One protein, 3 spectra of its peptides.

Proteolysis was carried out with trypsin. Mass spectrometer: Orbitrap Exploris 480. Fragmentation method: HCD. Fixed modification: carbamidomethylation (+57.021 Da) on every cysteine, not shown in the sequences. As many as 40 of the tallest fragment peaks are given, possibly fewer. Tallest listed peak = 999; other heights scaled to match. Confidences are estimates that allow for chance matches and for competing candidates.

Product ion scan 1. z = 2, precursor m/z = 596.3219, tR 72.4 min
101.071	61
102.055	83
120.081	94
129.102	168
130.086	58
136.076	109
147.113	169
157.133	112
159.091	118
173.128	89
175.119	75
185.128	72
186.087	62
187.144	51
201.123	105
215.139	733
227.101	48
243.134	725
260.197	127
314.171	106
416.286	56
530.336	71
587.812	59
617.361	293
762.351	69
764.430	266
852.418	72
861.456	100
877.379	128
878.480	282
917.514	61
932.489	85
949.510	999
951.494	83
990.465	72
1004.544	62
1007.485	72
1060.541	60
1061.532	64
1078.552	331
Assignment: IEANFSNGVLK [very strong]
Fragment matches:
101.071	61	?
102.055	83	imm(E)
120.081	94	imm(F)
129.102	168	y1-H2O
130.086	58	y1-NH3
136.076	109	?
147.113	169	y1
157.133	112	?
159.091	118	?
173.128	89	?
175.119	75	?
185.128	72	?
186.087	62	internal AN
187.144	51	?
201.123	105	?
215.139	733	a2
227.101	48	?
243.134	725	b2
260.197	127	y2
314.171	106	b3
416.286	56	y4
530.336	71	?
587.812	59	p-NH3²⁺
617.361	293	y6
762.351	69	?
764.430	266	y7
852.418	72	?
861.456	100	?
877.379	128	?
878.480	282	y8
917.514	61	?
932.489	85	y9-NH3
949.510	999	y9
951.494	83	?
990.465	72	?
1004.544	62	?
1007.485	72	?
1060.541	60	y10-H2O
1061.532	64	y10-NH3
1078.552	331	y10

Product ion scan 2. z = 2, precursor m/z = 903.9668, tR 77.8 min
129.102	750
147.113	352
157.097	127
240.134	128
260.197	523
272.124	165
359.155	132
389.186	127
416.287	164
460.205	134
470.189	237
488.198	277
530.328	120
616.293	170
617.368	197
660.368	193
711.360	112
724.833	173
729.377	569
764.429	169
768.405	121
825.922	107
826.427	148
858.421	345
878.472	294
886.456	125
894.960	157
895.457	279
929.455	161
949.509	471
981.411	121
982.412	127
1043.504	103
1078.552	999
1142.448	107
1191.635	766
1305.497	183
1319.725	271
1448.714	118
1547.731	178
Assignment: GVDSEKIEANFSNGVLK [very strong]
Fragment matches:
129.102	750	a2
147.113	352	y1
157.097	127	b2
240.134	128	?
260.197	523	y2
272.124	165	b3
359.155	132	b4
389.186	127	?
416.287	164	y4
460.205	134	a5
470.189	237	b5-H2O
488.198	277	b5
530.328	120	y5
616.293	170	b6
617.368	197	?
660.368	193	y12²⁺
711.360	112	b7-H2O
724.833	173	b14²⁺
729.377	569	b7
764.429	169	y7
768.405	121	y14²⁺
825.922	107	y15²⁺
826.427	148	y15²⁺ iso1
858.421	345	b8
878.472	294	y8
886.456	125	?
894.960	157	p-H2O²⁺
895.457	279	p-NH3²⁺
929.455	161	b9
949.509	471	y9
981.411	121	?
982.412	127	?
1043.504	103	b10
1078.552	999	y10
1142.448	107	?
1191.635	766	y11
1305.497	183	?
1319.725	271	y12
1448.714	118	?
1547.731	178	b15

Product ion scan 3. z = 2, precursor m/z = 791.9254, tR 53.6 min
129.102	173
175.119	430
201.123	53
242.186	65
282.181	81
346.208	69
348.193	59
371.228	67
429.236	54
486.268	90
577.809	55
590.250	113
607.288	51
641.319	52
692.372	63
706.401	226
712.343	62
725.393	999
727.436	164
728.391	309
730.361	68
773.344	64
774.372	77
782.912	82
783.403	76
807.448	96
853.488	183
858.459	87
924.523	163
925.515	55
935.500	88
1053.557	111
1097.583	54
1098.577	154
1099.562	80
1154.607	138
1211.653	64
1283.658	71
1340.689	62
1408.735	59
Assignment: LSVETEAKPAAPVDR [very strong]
Fragment matches:
129.102	173	?
175.119	430	y1
201.123	53	b2
242.186	65	?
282.181	81	b3-H2O
346.208	69	?
348.193	59	?
371.228	67	?
429.236	54	b4
486.268	90	y4
577.809	55	y11²⁺
590.250	113	?
607.288	51	?
641.319	52	b6-H2O
692.372	63	?
706.401	226	?
712.343	62	b7-H2O
725.393	999	y7
727.436	164	?
728.391	309	?
730.361	68	b7
773.344	64	?
774.372	77	?
782.912	82	p-H2O²⁺
783.403	76	p-NH3²⁺
807.448	96	?
853.488	183	y8
858.459	87	b8
924.523	163	y9
925.515	55	?
935.500	88	?
1053.557	111	y10
1097.583	54	b11
1098.577	154	?
1099.562	80	?
1154.607	138	y11
1211.653	64	?
1283.658	71	y12
1340.689	62	?
1408.735	59	b14

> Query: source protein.
Small heat shock protein (hspF, Q1MI33, Rhizobium johnstonii).

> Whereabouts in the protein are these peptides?
LSVETEAKPAAPVDR (30-44), GVDSEKIEANFSNGVLK (154-170), IEANFSNGVLK (160-170).

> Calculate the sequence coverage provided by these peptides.
The peptides include 32 of the 191 residues of the protein (17%).